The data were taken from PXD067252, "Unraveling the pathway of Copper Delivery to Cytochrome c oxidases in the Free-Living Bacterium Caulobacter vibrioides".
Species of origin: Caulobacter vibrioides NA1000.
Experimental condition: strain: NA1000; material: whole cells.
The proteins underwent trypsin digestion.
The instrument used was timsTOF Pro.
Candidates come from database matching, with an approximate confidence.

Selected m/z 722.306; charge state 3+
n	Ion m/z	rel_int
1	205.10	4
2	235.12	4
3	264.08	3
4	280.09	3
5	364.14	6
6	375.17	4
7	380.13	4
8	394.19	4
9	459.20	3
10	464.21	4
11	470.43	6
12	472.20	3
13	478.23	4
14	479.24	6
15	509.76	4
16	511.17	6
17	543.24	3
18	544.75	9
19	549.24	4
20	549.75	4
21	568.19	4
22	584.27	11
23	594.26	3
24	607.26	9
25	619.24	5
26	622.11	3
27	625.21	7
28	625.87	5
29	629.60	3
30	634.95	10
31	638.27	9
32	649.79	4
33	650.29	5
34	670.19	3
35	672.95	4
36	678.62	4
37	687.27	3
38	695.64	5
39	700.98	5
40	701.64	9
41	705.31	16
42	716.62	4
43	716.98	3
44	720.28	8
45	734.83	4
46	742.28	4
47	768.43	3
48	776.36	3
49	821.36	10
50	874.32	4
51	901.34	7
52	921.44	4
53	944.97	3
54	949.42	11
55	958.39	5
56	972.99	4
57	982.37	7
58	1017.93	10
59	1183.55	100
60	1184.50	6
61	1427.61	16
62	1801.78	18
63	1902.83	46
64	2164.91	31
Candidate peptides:
1. MMTM[Oxidation]NLEDPHQVEDAMEK (0.70)
2. M[Oxidation]MTMNLEDPHQVEDAMEK (0.20)
3. MM[Oxidation]TMNLEDPHQVEDAMEK (0.05)
These differ only in where the modification sits.
Protein match: Chemotaxis motA protein (motA, A0A0H3C5K4); Observed mass: 2163.896 Da
Assignments (top candidate):
internal-PH 235.12
b3 364.14
internal-M[Oxidation]NL 375.17
internal-NLED 472.20
y4 478.23
b4 511.17
y16^3 634.95
y11^2 649.79
y11^2 13C 650.29
y12-H2O^2 705.31
precursor-NH3^3 716.62
b6-H2O 720.28
y7 821.36
y8 949.42
b8 982.37
y10 1183.55
y12 1427.61
y15 1801.78
y16 1902.83
precursor 2164.91